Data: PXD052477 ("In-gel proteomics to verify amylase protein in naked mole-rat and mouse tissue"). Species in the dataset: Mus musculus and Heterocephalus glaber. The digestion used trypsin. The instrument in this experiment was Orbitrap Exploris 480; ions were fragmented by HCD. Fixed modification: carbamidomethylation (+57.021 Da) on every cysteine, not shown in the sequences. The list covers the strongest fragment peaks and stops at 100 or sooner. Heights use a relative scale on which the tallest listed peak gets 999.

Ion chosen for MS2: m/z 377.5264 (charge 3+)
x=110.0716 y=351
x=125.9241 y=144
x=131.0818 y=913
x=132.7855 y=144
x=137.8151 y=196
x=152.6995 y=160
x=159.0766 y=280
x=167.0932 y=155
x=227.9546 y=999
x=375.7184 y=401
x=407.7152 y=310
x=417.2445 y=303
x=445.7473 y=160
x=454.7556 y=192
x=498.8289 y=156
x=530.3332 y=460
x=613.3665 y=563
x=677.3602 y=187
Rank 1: SATGHM[+15.9949]LLER
Match probability: 0.99
Other contenders: -
Elemental formula: C46H79N15O16S; Monoisotopic mass: 1129.5550 Da; Cleavages seen: 5 of 9; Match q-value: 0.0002; Neutral mass: 1129.557 Da
Fragment assignments:
| m/z | ion |
|---|---|
| 110.0716 | imm H |
| 131.0818 | a2 |
| 159.0766 | b2 |
| 375.7184 | y6-CH4SO++ |
| 407.7152 | y6++ |
| 417.2445 | y3 |
| 530.3332 | y4 |
| 613.3665 | y5-CH4SO |
| 677.3602 | y5 |